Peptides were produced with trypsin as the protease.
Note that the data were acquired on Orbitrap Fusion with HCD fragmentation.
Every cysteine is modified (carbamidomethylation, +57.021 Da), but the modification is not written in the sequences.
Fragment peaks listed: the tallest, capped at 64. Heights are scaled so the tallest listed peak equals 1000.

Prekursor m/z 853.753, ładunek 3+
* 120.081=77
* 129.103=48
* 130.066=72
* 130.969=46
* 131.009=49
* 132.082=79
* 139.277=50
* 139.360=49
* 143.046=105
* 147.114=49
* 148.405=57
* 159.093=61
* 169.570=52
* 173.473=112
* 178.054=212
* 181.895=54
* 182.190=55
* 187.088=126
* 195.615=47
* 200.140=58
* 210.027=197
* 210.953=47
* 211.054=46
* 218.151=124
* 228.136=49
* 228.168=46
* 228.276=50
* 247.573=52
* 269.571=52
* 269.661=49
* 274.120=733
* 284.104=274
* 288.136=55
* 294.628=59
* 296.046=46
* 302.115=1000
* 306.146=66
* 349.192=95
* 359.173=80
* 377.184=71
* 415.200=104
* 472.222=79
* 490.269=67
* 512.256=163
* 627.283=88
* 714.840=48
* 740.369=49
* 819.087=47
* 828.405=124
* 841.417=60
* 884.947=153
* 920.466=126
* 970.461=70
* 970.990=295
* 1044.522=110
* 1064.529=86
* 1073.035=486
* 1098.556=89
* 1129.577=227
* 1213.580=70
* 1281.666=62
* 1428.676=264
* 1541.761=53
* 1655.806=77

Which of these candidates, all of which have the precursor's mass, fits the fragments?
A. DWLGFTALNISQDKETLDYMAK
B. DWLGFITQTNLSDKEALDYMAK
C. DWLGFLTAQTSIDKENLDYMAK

A, which is DWLGFTALNISQDKETLDYMAK. Tally of matched b and y ions: 24 for A, 13 for B and 15 for C.

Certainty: 99%
Labelled peaks: {"120.081": "immonium F", "129.103": "y1-H2O", "147.114": "y1", "159.093": "immonium W", "200.140": "y2-H2O", "218.151": "y2", "228.136": "int(LN)", "274.120": "a2", "284.104": "b2-H2O", "288.136": "int(GFT-H2O)", "302.115": "b2", "306.146": "int(GFT)", "349.192": "y3", "377.184": "int(GFTA)", "415.200": "b3", "472.222": "b4", "512.256": "y4", "627.283": "y5", "714.840": "y12++", "740.369": "y6", "828.405": "y14++", "841.417": "y7", "884.947": "y15++", "920.466": "y16++", "970.461": "y8", "970.990": "y17++", "1044.522": "y18++", "1064.529": "y19-NH3++", "1073.035": "y19++", "1098.556": "y9", "1129.577": "y20++", "1213.580": "y10", "1428.676": "y12", "1541.761": "y13", "1655.806": "y14"}